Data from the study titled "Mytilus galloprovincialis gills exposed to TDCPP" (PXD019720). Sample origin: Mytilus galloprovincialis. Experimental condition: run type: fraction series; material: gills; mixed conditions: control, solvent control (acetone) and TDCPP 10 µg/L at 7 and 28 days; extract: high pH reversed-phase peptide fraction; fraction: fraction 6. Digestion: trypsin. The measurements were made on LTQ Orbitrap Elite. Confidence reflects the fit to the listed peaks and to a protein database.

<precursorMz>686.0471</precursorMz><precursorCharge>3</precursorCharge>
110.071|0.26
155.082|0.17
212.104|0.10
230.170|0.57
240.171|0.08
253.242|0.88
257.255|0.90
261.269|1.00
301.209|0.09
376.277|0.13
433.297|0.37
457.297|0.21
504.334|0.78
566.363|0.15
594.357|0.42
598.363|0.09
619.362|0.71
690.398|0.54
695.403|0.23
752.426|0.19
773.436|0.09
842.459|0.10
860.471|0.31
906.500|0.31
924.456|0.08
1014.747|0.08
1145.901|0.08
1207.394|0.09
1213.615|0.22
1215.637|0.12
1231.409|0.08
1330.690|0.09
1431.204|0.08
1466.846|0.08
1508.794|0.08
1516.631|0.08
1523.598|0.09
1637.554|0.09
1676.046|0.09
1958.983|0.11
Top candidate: (+229.16)-LNHTGPGILSM(+15.99)AN(+0.98)AGK(+229.16) (95%)
Molecular formula: C83[13C]8H152N22[15N]2O27S; Theoretical neutral mass: 2055.1189 Da; Mass error: +0.3 ppm; Share of listed intensity explained: 54%; Bonds covered: 10 of 15; From protein: Peptidyl-prolyl cis-trans isomerase (MGAL_10B026660, A0A8B6BIH5); Position in protein: 104-119; Species: Mytilus galloprovincialis; Precursor neutral mass: 2055.119 Da; Order not shown by the fragments: L1-N2, P6-G7, I8-M11
Annotation:
ion	m/z
y1	376.277
y2	433.297
y3	504.334
y4	619.362
y5	690.398
b2	457.297
b3	594.357
b4	695.403
b5	752.426
b7	906.500
y6-CH4SO	773.436
y7-CH4SO	860.471
a3	566.363
internal GP	155.082
internal GPG	212.104
Imm-H	110.071
whole tag	230.170